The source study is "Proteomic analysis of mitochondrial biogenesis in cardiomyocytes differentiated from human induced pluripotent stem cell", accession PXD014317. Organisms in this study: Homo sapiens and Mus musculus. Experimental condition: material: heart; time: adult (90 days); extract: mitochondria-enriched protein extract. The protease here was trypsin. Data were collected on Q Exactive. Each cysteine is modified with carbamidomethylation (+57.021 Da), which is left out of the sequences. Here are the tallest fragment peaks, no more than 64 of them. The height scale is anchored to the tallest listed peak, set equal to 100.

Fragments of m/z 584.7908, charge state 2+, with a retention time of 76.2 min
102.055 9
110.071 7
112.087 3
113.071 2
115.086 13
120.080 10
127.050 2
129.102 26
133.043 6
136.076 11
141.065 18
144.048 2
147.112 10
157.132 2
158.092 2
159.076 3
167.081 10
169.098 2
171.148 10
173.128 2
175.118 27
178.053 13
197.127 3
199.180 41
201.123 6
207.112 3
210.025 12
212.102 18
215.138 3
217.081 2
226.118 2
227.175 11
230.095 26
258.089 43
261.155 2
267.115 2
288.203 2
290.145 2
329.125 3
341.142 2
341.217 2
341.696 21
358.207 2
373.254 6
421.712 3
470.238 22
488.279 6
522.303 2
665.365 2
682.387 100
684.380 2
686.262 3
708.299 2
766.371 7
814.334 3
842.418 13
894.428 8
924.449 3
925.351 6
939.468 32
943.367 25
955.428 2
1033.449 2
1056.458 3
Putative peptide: GTAPCPPDVVR [0.99]
Theoretical neutral mass: 1167.5706 Da | Intensity explained: 55% | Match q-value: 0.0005 | Residues whose order the peaks leave open: G1-T2
Labelled peaks: imm(R-17) 112.087, imm(C(cam)) 133.043, b2-18 141.065, y1-17 158.092, b2 159.076, int. AP 169.098, y1 175.118, b3-18 212.102, int. PC-28 230.095, int. PC 258.089, int. APC 329.125, y6(2+) 341.696, y3 373.254, y7(2+) 421.712, y8(2+) 470.238, y4 488.279, y6-17 665.365, y6 682.387, y7 842.418, y8 939.468